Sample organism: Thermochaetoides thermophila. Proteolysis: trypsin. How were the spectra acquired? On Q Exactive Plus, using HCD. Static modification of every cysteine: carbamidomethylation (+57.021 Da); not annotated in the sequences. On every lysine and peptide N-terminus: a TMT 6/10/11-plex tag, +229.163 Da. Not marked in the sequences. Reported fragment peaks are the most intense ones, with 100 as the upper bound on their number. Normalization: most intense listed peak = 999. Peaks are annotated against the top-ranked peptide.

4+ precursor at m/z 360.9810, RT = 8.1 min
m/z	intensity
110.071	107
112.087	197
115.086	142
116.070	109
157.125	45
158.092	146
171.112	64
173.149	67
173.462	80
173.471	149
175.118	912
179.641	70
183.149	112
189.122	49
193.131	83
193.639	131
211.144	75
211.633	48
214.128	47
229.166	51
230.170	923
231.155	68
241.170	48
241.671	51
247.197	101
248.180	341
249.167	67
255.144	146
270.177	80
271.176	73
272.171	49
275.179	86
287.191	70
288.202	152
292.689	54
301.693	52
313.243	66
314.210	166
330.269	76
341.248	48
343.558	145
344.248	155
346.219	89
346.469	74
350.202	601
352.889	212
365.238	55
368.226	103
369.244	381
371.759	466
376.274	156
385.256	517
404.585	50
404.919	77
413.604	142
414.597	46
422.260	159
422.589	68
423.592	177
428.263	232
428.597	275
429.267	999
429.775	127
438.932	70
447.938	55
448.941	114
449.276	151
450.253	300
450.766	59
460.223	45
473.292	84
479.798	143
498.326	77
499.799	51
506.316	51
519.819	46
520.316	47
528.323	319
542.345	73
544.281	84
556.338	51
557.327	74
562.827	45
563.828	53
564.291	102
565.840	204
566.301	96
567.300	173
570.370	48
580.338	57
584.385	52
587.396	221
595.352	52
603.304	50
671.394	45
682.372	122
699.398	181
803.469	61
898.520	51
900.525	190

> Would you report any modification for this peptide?
None.

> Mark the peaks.
tag ion at 230.170 | y1 at 175.118 | b4++ at 350.202 | y3 at 385.256 | y4++ at 371.759 | y7++ at 528.323 | b5+++ at 352.889 | imm(R-NH3) at 112.087 | b4 at 699.398 | y2 at 288.202 | y1-NH3 at 158.092 | y6++ at 479.798 | b1++ at 193.639 | b4-NH3 at 682.372 | y3-NH3 at 368.226 | y3++ at 193.131 | y2-NH3 at 271.176 | b3++ at 292.689 | b5-NH3++ at 520.316 | internal PTDK at 671.394

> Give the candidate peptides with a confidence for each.
#1 RPTDKPLR - 99%

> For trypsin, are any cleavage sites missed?
Zero.

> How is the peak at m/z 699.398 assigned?
The identity of the m/z 699.398 peak is b4: the first 4 residues (RPTD), charge 1+.